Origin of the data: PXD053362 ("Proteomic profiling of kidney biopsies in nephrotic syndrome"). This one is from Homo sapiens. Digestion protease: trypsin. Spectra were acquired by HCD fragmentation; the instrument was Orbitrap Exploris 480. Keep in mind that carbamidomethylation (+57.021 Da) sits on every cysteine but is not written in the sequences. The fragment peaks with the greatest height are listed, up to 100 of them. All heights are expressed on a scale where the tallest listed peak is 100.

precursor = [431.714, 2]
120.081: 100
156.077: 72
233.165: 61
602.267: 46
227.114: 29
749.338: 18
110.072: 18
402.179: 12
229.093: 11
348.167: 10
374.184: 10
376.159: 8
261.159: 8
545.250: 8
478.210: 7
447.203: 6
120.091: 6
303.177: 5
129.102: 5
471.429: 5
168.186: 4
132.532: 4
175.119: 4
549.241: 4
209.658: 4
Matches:
1) LFGGNFAH 99%
Mods: none
Elemental formula: C41H55N11O10
Calculated monoisotopic mass: 861.4133 Da
Explained intensity: 84%
Cleavages seen: 6 of 7
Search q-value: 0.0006
Protein: Tripeptidyl-peptidase 1 (TPP1, O14773)
Location: 246-253
Observed mass: 861.413 Da
Termini: one end was not made by the enzyme
Stretches of unproven order: G4-N5
Peak annotations: imm H (110.072), imm F (120.081), y1 (156.077), y2 (227.114), int GGN (229.093), a2 (233.165), b2 (261.159), y3 (374.184), int FGGN (376.159), y5 (545.250), y6 (602.267), y7 (749.338)